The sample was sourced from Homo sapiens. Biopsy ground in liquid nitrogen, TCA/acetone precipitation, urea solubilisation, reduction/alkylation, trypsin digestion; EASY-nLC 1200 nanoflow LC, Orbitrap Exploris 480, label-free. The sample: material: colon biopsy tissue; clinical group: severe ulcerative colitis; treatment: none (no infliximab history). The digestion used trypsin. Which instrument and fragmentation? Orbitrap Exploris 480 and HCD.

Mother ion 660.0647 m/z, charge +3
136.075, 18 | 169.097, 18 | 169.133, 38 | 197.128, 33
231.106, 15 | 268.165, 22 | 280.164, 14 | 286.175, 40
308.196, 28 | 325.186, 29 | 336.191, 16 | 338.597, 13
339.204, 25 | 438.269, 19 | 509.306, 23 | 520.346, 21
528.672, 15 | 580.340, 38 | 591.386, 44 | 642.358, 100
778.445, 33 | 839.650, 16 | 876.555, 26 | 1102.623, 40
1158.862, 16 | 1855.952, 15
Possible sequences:
1) APAVAVAPTPVQPPIIVAPVA: 90%
PTMs: none
Elemental formula: C94H156N22O24
Precursor error: +3.0 ppm
Cleavages seen: 7 of 20
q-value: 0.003
Precursor neutral mass: 1977.172 Da
Order not shown by the fragments: A1-P2, A3-V4, A5-V6, P8-T9, P10-Q12, P13-A18, P19-A21
Annotation:
169.097 b2
268.165 y3-H2O
286.175 y3
308.196 int(PPI)
325.186 int(PVQ)
339.204 b4
438.269 int(PAVAV)
509.306 b6
520.346 int(PPIIV)
580.340 b7
591.386 int(PPIIVA)
778.445 b9
876.555 y9
1102.623 b12